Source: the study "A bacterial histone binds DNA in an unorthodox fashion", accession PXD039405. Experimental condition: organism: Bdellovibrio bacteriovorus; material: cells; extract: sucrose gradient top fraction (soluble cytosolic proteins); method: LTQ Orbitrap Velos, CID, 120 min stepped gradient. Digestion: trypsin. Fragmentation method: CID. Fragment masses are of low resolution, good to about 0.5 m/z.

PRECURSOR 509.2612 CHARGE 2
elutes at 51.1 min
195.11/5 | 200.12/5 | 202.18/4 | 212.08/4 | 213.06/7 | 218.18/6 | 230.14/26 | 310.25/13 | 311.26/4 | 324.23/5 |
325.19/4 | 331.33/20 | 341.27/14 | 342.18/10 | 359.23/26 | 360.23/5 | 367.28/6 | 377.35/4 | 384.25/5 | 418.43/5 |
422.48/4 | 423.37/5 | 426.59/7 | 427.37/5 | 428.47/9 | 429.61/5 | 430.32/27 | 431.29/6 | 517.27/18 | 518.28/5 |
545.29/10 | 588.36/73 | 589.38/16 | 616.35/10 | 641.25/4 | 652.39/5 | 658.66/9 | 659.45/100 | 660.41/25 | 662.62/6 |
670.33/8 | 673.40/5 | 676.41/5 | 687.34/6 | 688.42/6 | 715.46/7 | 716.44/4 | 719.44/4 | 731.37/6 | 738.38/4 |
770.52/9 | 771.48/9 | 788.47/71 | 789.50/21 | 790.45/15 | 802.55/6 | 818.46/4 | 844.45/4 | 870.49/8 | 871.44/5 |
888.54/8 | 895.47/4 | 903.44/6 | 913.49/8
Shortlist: {"NDEASAVLAK": "high"}
PTMs: none
Elemental formula: C42H72N12O17
Cleavages seen: 6 of 9
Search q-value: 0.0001
From protein: Uncharacterized protein (Bd2030, Q6MLI0)
Measured neutral mass: 1016.508 Da
Order not fixed by the main ion series: N1-D2, A6-V7, A9-K10
Assignments:
y7	659.45
y6	588.36
y8	788.47
b4 or y4	430.32
b2	230.14
b3	359.23
y7 13C	660.41
y8 13C	789.50
y3	331.33
b5	517.27
y6 13C	589.38
b3-18	341.27
y8-17	771.48
y8-18	770.52
b7-17	670.33
b2-17	213.06
b7	687.34
y2	218.18
b3 13C	360.23
b5 13C	518.28
b2-18	212.08
a2	202.18